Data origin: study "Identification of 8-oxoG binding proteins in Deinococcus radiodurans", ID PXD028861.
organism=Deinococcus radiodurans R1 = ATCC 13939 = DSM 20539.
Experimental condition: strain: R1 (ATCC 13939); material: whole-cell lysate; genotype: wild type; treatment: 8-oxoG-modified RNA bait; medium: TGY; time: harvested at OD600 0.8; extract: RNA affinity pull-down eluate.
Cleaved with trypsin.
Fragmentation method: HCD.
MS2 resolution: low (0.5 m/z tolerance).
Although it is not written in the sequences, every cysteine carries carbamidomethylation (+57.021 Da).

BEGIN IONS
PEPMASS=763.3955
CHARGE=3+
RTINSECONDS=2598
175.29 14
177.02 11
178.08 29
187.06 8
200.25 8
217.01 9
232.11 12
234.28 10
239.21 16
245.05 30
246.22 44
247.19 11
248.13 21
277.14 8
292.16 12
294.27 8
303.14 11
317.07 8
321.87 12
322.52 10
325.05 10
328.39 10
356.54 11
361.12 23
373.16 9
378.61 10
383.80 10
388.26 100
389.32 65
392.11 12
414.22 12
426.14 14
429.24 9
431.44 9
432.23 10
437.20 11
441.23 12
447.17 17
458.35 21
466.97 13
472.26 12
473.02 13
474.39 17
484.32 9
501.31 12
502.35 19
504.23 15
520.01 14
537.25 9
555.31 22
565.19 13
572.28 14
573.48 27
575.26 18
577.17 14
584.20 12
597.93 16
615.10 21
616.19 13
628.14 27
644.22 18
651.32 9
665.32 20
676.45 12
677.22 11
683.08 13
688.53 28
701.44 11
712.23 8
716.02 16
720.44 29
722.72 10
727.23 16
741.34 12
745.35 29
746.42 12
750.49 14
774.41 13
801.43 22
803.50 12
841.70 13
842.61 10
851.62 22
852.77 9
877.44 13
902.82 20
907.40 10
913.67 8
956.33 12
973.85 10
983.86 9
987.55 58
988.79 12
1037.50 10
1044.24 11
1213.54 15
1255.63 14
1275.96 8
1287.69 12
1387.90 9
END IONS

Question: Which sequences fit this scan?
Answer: ITKDETTIVDGKGEQAQIDAR (confident)

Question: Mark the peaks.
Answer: y1 (175.29); y2 (246.22); b5++ (294.27); y3 (361.12); b4 (458.35); y4 (474.39); b12++ (651.32); b6 (688.53); y14++ (750.49); y7 (801.43); y16++ (851.62); y18++ (973.85); y9 (987.55); y19++ (1037.50); y12 (1287.69)

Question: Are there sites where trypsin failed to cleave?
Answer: Total missed: 2 (after K3 and K12).